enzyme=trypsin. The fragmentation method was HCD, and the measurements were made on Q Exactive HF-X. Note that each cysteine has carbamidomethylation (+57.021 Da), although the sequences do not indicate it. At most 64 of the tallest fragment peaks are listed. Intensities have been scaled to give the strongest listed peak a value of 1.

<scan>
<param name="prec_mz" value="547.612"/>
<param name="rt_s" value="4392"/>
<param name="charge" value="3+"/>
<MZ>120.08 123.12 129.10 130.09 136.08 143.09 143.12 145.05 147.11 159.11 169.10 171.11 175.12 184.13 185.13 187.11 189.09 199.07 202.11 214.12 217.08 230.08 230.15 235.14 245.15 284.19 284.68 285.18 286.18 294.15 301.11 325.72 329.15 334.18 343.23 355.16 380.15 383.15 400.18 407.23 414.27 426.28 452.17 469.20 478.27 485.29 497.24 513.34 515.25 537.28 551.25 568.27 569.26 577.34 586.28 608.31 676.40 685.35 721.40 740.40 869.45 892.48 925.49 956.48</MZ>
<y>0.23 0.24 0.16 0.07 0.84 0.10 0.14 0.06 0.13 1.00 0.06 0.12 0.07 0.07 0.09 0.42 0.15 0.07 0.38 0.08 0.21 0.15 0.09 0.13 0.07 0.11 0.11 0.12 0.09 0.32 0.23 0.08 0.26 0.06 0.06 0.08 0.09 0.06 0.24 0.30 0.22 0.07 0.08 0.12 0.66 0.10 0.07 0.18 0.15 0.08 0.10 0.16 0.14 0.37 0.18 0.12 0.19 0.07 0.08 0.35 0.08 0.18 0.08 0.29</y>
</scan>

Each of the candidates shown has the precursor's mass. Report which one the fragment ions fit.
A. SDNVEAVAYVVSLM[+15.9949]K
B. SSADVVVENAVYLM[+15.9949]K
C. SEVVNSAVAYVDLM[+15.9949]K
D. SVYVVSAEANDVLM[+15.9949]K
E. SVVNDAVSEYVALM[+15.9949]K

Which one? E, SVVNDAVSEYVALM[+15.9949]K. Series b and y, matched ions: 3 for A, 4 for B, 4 for C, 4 for D and 13 for E.

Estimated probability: 99%
Interpreted peaks: 159.11 is a2, 136.08 is imm. Y, 478.27 is y4, 187.11 is b2, 577.34 is y5, 740.40 is y6, 294.15 is y2, 407.23 is y3, 956.48 is y8, 329.15 is int(VND), 400.18 is int(VNDA), 301.11 is int(NDA), 414.27 is y4-CH4SO, 217.08 is int(SE), 676.40 is y6-CH4SO, 586.28 is b6, 513.34 is y5-CH4SO, 892.48 is y8-CH4SO, 568.27 is b6-H2O, 129.10 is y1-H2O, 189.09 is int(SE-CO), 230.08 is int(ND), 515.25 is b5, 569.26 is b6-NH3, 143.12 is int(AV-CO), 147.11 is y1, 171.11 is int(AV), 380.15 is int(SEY), 286.18 is b3, 230.15 is y2-CH4SO, 185.13 is int(AL), 869.45 is y7, 214.12 is int(VN), 130.09 is y1-NH3, 199.07 is int(SE-H2O), 497.24 is b5-H2O, 685.35 is b7, 343.23 is y3-CH4SO, 169.10 is b2-H2O, 334.18 is int(YVA)